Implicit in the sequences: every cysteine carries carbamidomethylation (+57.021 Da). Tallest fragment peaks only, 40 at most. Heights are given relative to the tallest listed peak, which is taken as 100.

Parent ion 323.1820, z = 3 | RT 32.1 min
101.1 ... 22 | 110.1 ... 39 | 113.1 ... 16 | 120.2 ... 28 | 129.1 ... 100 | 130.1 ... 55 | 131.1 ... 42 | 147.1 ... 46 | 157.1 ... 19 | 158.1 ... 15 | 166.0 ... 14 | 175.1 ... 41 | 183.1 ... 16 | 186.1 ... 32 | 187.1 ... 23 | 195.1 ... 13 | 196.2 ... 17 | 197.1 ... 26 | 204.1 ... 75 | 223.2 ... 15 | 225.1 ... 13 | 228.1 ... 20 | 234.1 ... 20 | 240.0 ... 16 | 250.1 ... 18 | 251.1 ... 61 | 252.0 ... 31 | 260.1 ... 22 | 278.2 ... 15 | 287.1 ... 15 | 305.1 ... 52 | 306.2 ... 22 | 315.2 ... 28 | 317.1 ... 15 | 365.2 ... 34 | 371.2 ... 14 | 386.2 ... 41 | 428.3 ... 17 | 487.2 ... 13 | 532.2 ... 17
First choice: LHNASQLGK (very high)
Modified residues: none | Chemical formula: C41H70N14O13 | Share of listed intensity explained: 39% | Bond coverage: 6 of 8 | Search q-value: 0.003 | Order taken from the database: L1-H2, S5-Q6
Annotated peaks:
101.1 ... 22 [unassigned] | 110.1 ... 39 [Imm-H] | 113.1 ... 16 [unassigned] | 120.2 ... 28 [unassigned] | 129.1 ... 100 [y1-H2O] | 130.1 ... 55 [unassigned] | 131.1 ... 42 [unassigned] | 147.1 ... 46 [y1] | 157.1 ... 19 [unassigned] | 158.1 ... 15 [unassigned] | 166.0 ... 14 [unassigned] | 175.1 ... 41 [unassigned] | 183.1 ... 16 [b3^2] | 186.1 ... 32 [y2-H2O] | 187.1 ... 23 [unassigned] | 195.1 ... 13 [unassigned] | 196.2 ... 17 [unassigned] | 197.1 ... 26 [unassigned] | 204.1 ... 75 [y2] | 223.2 ... 15 [y4^2 or a2] | 225.1 ... 13 [unassigned] | 228.1 ... 20 [unassigned] | 234.1 ... 20 [unassigned] | 240.0 ... 16 [unassigned] | 250.1 ... 18 [unassigned] | 251.1 ... 61 [b2] | 252.0 ... 31 [unassigned] | 260.1 ... 22 [unassigned] | 278.2 ... 15 [unassigned] | 287.1 ... 15 [unassigned] | 305.1 ... 52 [unassigned] | 306.2 ... 22 [unassigned] | 315.2 ... 28 [unassigned] | 317.1 ... 15 [y3] | 365.2 ... 34 [b3] | 371.2 ... 14 [unassigned] | 386.2 ... 41 [unassigned] | 428.3 ... 17 [unassigned] | 487.2 ... 13 [unassigned] | 532.2 ... 17 [y5]

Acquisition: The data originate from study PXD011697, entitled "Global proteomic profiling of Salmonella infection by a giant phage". Sample organism: Salmonella phage SPN3US. Sample details: material: cells; medium: M9CA medium with glucose. The proteins were cleaved with trypsin. Acquisition was done on Orbitrap Fusion Lumos. Low-resolution MS/MS; allow 0.5 m/z on fragment masses.